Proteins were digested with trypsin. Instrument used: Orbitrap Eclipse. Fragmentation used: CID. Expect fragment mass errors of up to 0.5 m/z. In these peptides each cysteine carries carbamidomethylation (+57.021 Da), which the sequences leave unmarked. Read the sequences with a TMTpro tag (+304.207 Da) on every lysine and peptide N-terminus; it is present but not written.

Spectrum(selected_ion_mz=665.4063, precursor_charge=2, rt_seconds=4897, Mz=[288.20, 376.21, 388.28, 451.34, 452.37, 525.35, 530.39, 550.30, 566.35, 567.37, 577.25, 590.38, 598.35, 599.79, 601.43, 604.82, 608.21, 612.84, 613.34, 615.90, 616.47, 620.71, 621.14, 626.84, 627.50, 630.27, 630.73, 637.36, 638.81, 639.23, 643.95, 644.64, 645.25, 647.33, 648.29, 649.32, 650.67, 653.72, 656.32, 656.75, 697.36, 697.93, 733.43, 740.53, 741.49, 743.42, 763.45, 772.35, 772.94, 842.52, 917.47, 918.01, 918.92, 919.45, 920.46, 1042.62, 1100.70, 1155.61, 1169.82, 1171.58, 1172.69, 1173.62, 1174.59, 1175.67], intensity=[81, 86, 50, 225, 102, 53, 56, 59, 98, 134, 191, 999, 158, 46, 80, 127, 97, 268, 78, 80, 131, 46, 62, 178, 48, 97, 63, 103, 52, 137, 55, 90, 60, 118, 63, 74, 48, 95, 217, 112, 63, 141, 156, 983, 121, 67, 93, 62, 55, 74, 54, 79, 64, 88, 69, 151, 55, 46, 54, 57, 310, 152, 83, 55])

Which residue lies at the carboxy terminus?
R = arginine.

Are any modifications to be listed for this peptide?
No.

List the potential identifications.
AVDPLIELR
Estimated probability: 0.95
Also possible: nothing close

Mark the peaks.
- y2, 288.20
- y4, 530.39
- y6, 740.53
- b1, 376.21
- b3, 590.38
- b7, 1042.62
- b8, 1155.61
- precursor-H2O(2+), 656.32
- y6 isotope, 741.49

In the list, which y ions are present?
y2, y4 and y6.

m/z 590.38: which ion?
Peak m/z 590.38 -> b3: the first 3 residues (AVD), charge 1+.

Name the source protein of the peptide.
ABC-type polar-amino-acid transporter (KY5_6689, A0A291QJK2), residues 2 to 10.

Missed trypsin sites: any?
Zero missed sites.